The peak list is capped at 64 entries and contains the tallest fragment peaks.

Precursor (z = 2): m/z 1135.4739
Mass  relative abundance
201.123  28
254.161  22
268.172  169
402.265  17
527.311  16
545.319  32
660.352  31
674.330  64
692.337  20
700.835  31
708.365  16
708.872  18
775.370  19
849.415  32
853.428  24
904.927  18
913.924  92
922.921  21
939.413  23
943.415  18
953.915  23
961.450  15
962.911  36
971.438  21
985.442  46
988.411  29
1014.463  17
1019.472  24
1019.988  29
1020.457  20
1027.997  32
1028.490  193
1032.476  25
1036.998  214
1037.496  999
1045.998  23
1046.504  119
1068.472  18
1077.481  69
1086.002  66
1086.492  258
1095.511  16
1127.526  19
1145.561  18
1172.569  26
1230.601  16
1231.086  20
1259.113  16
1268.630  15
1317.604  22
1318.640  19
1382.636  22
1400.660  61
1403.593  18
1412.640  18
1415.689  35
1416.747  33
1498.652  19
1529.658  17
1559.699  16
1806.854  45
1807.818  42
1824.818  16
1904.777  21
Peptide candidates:
  K[+4.0251]DELS[+79.9663]DWS[+79.9663]LAGEDDR[+6.0201]DSR[+6.0201] | 0.99
Mods: a SILAC label on K1, phosphorylation on S5, phosphorylation on S8, a heavy SILAC label on R15 and a heavy SILAC label on R18
Calculated mass: 2268.9278 Da
Mass error: +2.4 ppm
Matched intensity: 25%
From protein: RNA-binding protein FXR1 (FXR1, P51114)
Protein positions: 416-433
Species: Homo sapiens
Precursor neutral mass: 2268.933 Da
Order not shown by the fragments: K1-D6, W7-S8, G11-E12, R15-D16, S17-R18
Assignments: 268.172 = y2, 545.319 = y4, 660.352 = y5, 775.370 = y6, 961.450 = y8, 1032.476 = y9, 1145.561 = y10, 1498.652 = y12, 527.311 = y4-H2O, 943.415 = y8-H2O, 1014.463 = y9-H2O, 1127.526 = y10-H2O, 1400.660 = y12-H3PO4, 700.835 = y12-H3PO4 2+, 962.911 = y16-H3PO4 2+, 674.330 = b6-H3PO4, 1904.777 = b16-H3PO4, 1086.492 = p-H3PO4 2+

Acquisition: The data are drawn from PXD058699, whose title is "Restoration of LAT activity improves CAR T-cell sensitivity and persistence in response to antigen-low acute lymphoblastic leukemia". The sample was obtained from Homo sapiens. Experimental condition: strain: Jurkat (CD22BBz CAR clone) co-incubated with NALM6; material: cells; time: 15 min co-incubation; extract: phosphopeptides (TiO2 and Fe-NTA enrichment); fraction: high pH fraction 6. enzyme=trypsin. The peptide ions were fragmented by HCD; the mass spectrometer was Q Exactive HF-X.